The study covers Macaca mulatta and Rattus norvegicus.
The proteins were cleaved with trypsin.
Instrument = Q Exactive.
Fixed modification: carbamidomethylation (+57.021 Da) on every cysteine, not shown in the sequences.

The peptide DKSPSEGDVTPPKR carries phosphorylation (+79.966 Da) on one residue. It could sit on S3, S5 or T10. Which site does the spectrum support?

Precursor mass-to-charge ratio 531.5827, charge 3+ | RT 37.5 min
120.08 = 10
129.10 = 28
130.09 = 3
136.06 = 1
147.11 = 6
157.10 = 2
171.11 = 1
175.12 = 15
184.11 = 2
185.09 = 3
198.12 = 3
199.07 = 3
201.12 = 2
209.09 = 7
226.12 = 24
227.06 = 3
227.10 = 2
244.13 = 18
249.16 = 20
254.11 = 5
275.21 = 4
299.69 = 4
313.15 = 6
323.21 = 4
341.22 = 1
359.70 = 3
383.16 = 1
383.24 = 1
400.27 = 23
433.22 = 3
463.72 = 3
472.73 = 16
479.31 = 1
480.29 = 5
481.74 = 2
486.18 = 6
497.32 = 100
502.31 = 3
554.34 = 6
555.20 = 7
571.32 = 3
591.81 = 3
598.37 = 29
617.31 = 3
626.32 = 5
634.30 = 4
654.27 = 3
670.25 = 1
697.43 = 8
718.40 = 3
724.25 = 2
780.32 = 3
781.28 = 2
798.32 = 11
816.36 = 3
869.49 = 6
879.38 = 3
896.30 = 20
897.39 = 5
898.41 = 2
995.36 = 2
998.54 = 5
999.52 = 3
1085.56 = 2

What is seen for y11++ at 591.81 and y10 at 1085.56 fits S3 and does not fit S5. The observation of y5 at 598.37, y6 at 697.43 and b8 at 896.30 is consistent with S3 and inconsistent with T10. The location is S3: DKS[Phospho]PSEGDVTPPKR.

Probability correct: 95%
Interpreted peaks:
- 157.10: PS-CO internal
- 175.12: y1
- 185.09: PS internal
- 201.12: VT internal
- 226.12: b2-H2O
- 227.10: b2-NH3
- 244.13: b2
- 249.16: y4++
- 299.69: y5++
- 313.15: b3-H3PO4
- 323.21: PPK internal
- 383.24: y3-NH3
- 400.27: y3
- 479.31: y4-H2O
- 480.29: y4-NH3
- 486.18: PSEGD internal
- 497.32: y4
- 591.81: y11++
- 598.37: y5
- 626.32: y12-H3PO4++
- 697.43: y6
- 724.25: b6
- 781.28: b7
- 798.32: b8-H3PO4
- 896.30: b8
- 897.39: b9-H3PO4
- 995.36: b9
- 1085.56: y10